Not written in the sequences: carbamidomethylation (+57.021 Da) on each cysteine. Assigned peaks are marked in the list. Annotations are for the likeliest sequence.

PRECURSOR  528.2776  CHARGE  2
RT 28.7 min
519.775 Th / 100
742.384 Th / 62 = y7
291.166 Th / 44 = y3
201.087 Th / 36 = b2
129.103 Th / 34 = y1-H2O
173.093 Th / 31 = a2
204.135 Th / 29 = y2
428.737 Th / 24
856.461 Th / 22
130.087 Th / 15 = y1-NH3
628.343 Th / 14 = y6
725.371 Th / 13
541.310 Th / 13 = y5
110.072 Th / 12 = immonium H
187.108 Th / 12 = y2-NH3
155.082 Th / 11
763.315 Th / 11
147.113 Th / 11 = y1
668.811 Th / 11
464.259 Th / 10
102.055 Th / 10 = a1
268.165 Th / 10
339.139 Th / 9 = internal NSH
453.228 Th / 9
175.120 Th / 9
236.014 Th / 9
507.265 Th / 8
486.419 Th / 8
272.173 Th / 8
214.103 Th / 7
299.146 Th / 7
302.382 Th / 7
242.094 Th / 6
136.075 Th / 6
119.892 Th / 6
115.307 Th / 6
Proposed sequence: EAINSHLSGK 99%
Modifications: none; Precursor mass error: -0.1 ppm; Share of listed intensity explained: 52%; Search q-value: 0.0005; Measured neutral mass: 1054.541 Da

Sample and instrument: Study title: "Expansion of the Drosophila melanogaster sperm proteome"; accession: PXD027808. Source species: Drosophila melanogaster. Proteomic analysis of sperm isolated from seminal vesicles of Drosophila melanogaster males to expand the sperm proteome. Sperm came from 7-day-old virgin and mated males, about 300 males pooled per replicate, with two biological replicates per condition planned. Sample details: strain: w1118; material: sperm from seminal vesicles; time: 7 days old; medium: cornmeal medium. The proteins had been digested by trypsin. Acquisition was done on Q Exactive.